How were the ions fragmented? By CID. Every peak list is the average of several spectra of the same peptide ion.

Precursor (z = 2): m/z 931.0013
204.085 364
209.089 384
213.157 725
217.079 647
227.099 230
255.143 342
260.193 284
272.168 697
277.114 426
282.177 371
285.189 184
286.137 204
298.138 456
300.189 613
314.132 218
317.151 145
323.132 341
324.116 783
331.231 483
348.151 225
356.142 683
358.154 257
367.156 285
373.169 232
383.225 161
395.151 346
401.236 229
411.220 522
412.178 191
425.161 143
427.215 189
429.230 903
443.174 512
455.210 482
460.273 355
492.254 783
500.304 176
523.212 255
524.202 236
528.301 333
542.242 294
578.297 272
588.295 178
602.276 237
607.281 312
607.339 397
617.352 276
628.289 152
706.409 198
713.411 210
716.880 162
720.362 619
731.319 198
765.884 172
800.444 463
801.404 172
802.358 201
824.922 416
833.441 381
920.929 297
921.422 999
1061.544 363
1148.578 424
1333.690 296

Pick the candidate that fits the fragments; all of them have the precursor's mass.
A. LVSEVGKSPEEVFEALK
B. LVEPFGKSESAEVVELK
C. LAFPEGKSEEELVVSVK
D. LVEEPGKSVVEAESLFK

Pick A, LVSEVGKSPEEVFEALK.

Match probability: 99%
Ion assignments: 213.16 = b2; 260.19 = y2; 282.18 = b3-18; 285.19 = int. VGK; 286.14 = int. EVG; 300.19 = b3; 314.13 = int. SPE; 331.23 = y3; 348.15 = int. FEA; 356.14 = int. PEE; 358.15 = int. EEV; 373.17 = int. SEVG; 401.24 = a4; 411.22 = b4-18; 429.23 = b4; 443.17 = int. SPEE; 455.21 = int. PEEV; 460.27 = y4; 500.30 = a5; 528.30 = b5; 578.30 = b11^2+; 602.28 = int. PEEVF; 607.34 = y5; 706.41 = y6; 713.41 = b7; 716.88 = y13^2+; 731.32 = int. PEEVFE; 765.88 = b14^2+; 800.44 = b8; 801.40 = b15^2+; 824.92 = y15^2+; 1061.54 = y9; 1148.58 = y10; 1333.69 = y12